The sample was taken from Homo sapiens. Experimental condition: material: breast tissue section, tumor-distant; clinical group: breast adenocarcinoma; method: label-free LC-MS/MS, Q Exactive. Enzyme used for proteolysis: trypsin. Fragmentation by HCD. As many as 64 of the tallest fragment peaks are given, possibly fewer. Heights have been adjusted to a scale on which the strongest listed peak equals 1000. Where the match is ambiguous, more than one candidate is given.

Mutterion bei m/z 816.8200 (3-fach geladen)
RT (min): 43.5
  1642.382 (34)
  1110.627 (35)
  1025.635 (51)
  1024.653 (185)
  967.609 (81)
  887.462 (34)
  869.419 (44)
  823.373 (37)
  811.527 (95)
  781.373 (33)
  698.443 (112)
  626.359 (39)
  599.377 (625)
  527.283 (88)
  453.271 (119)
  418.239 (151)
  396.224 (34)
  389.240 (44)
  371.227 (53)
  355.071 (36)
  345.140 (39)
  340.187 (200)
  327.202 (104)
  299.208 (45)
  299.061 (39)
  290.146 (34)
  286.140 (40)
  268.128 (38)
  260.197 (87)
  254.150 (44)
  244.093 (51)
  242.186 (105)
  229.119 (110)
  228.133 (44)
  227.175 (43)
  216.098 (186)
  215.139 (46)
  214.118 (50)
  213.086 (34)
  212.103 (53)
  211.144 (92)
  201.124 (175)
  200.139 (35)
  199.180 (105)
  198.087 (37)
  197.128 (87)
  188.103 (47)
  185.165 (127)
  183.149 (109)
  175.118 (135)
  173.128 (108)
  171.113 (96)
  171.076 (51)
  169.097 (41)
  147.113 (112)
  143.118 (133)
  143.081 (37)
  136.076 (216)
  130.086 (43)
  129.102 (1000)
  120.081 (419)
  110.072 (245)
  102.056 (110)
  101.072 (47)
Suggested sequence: IKPSTLQVENISIGGVLVPLELK via the M+1 peak - 0.90
Bonds covered: 10 of 22; Source protein: CB1 cannabinoid receptor-interacting protein 1 (CNRIP1, Q96F85); Observed mass: 2447.438 Da (M+1 peak); Residues whose order the peaks leave open: I1-K2, P3-N10, I11-I13, G15-V16, P19-L20
What each peak is: 129.102: y1-H2O, 599.377: y5, 340.187: int PLE, 1024.653: y10, 453.271: int PLEL, 698.443: y6, 147.113: y1, 102.056: immonium E, 242.186: b2, 327.202: int IGGV, 811.527: y7, 527.283: int PSTLQ, 260.197: y2, 967.609: y9, 371.227: y3-H2O, 214.118: int GGV, 101.072: immonium Q, 389.240: y3, 228.133: int IGG, 130.086: y1-NH3, 286.140: int PST, 268.128: int PST-H2O, 1110.627: b10